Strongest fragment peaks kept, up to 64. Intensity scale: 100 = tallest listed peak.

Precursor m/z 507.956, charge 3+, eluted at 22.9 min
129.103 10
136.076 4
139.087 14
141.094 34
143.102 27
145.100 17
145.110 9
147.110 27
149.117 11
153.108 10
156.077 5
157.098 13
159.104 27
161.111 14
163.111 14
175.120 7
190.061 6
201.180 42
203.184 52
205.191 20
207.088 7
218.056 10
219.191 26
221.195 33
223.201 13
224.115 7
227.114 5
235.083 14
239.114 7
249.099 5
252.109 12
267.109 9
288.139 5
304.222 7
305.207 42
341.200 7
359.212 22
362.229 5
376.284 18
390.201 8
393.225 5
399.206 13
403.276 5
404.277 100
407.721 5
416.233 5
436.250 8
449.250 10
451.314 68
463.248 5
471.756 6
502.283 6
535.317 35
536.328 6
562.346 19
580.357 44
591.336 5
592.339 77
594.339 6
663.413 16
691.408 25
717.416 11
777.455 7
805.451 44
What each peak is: b1 404.277, b3 592.339, y1 451.314, b5 805.451, y2 580.357, b2 535.317, b4 691.408, y3(2+) 359.212, y2-18 562.346, a1 376.284, a4 663.413, int. GV 157.098, int. NH 252.109, y3 717.416, int. GV-28 129.103, int. HE 267.109, a5 777.455, int. NH-28 224.115, int. HE-28 239.114, precursor-17(3+) 502.283, b6(2+) 471.756, y4-17(2+) 407.721, b6-17(2+) 463.248, y4(2+) 416.233
Match: [iTRAQ8plex]-VMGVNHEK[iTRAQ8plex] - very high, 99%
Theoretical neutral mass: 1520.8595 Da
Matched intensity: 49%
Backbone bonds with an ion: 7 of 7
Order not fixed by the main ion series: none

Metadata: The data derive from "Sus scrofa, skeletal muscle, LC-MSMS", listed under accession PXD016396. Material from Sus scrofa domesticus was analysed. Conditions of this sample: run type: fraction series; strain: Duroc x Landrace x Large White crossbred; material: longissimus dorsi skeletal muscle; multiplexed diets: control (1.31% lysine), lysine deficiency (0.83% lysine), lysine rescue, pooled reference; fraction: 12. Peptides were produced with trypsin as the protease. For these measurements the instrument was Orbitrap Fusion and fragmentation was done by HCD.